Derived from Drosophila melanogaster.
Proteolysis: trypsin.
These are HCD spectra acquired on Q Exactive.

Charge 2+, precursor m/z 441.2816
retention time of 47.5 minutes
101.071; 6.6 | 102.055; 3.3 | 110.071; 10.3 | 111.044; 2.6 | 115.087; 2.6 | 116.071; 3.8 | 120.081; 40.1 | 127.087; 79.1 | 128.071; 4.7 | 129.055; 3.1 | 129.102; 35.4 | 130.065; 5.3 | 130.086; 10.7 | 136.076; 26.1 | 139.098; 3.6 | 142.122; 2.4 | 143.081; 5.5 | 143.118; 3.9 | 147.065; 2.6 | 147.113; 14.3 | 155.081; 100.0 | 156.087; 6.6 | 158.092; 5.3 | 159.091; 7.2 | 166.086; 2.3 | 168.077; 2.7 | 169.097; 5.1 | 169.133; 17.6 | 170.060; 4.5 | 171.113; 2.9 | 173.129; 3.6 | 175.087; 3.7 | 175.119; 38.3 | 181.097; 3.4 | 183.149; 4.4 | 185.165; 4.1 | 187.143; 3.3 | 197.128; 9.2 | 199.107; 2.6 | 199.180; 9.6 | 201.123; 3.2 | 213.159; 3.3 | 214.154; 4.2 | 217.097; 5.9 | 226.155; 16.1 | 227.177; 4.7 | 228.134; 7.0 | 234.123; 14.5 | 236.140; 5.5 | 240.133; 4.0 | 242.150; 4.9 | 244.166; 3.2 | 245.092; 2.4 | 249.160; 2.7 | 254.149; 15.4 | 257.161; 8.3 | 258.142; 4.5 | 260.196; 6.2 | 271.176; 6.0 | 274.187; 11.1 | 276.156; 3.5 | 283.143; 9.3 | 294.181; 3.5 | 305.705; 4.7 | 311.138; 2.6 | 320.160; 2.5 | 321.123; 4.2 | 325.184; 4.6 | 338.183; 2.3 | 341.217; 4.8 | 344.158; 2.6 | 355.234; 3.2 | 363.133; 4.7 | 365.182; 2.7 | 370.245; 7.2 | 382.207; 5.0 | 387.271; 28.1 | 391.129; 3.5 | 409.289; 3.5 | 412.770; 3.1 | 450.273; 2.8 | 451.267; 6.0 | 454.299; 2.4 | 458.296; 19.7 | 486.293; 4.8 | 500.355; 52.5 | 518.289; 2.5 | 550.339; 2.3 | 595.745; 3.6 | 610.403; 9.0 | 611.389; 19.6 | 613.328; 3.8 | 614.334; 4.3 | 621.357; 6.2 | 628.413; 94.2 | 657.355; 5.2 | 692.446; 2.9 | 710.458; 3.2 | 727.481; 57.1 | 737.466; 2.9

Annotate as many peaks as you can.
155.081: b2, 628.413: y5, 127.087: a2, 727.481: y6, 500.355: y4, 175.119: y1, 387.271: y3, 611.389: y5-NH3, 169.133: internal-PV-CO, 226.155: a3, 254.149: b3, 274.187: y2, 199.180: internal-IL-CO, 197.128: internal-PV, 257.161: y2-NH3, 370.245: y3-NH3, 228.134: internal-VQ, 156.087: b2 M+1, 101.071: imm Q, 236.140: b3-H2O, 158.092: y1-NH3, 382.207: b4, 242.150: internal-QI, 341.217: internal-VQI, 227.177: internal-IL, 325.184: internal-PVQ, 214.154: internal-QI-CO, 185.165: internal-LV-CO, 213.159: internal-LV, 710.458: y6-NH3, 355.234: internal-QIL, 412.770: y7++, 365.182: b4-NH3, 454.299: internal-VQIL

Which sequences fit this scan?
GPVQILVR (confidence 99%)